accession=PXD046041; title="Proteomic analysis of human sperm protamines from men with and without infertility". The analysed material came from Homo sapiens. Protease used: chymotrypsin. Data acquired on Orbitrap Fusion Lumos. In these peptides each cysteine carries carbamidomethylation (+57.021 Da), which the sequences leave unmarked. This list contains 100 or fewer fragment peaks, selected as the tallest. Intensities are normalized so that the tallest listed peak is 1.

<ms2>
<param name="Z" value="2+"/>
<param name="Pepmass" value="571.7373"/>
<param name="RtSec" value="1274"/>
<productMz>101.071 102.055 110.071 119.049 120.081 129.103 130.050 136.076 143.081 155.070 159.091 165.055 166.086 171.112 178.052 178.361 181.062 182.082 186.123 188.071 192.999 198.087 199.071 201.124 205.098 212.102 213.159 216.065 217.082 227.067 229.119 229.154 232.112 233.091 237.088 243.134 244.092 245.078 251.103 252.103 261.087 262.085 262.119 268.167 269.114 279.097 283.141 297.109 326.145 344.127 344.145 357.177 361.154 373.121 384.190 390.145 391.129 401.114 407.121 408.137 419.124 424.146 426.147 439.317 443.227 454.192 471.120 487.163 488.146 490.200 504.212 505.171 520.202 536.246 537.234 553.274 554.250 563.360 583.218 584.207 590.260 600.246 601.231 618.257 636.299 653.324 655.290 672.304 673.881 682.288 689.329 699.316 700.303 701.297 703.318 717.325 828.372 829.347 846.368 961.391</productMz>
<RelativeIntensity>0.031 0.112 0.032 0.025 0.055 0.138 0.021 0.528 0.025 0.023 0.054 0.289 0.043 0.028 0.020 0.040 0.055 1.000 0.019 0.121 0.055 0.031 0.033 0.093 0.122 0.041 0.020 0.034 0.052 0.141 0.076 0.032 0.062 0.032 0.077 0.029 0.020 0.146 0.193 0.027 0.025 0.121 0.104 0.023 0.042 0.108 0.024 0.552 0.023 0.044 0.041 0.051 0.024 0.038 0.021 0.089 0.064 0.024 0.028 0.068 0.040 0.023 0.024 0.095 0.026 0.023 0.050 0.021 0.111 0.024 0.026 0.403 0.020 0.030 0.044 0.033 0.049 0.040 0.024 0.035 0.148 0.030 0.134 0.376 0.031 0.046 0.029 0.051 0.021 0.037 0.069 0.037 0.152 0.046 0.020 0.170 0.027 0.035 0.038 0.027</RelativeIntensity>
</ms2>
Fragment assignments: 182.082 (y1+ +Y), 297.109 (y2+ +D), 426.147 (y3+ +E), 262.085 (b2+ +NM(+15.99)), 390.145 (b3+ +Q), 505.171 (b4+ +D), 618.257 (b5+ +L), 717.325 (b6+ +V), 846.368 (b7+ +E), 961.391 (b8+ +D), 279.097 (y2-H2O+), 408.137 (y3-H2O+), 198.087 (b2-CH4SO+), 326.145 (b3-CH4SO+), 373.121 (b3-NH3+), 487.163 (b4-H2O+), 488.146 (b4-NH3+), 600.246 (b5-H2O+), 601.231 (b5-NH3+), 653.324 (b6-CH4SO+), 699.316 (b6-H2O+), 700.303 (b6-NH3+), 829.347 (b7-NH3+), 590.260 (a5+), 689.329 (a6+), 201.124 (internal DL-CO), 213.159 (internal LV), 217.082 (internal ED-CO), 227.067 (internal ED-H2O), 229.119 (internal DL), 244.092 (internal QD), 245.078 (internal ED), 344.145 (internal VED), 357.177 (internal QDL), 391.129 (internal M(+15.99)QD), 504.212 (internal M(+15.99)QDL), 101.071 (immonium Q), 102.055 (immonium E), 136.076 (immonium Y)
Best candidate: NM(+15.99)QDLVEDY 0.99
Modifications: oxidation on M2
Molecular formula: C47H71N11O20S
Monoisotopic mass: 1141.4598 Da
Matched intensity: 64%
Bond coverage: 7 of 8
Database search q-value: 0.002
Neutral mass: 1141.460 Da
Residues whose order the peaks leave open: N1-M2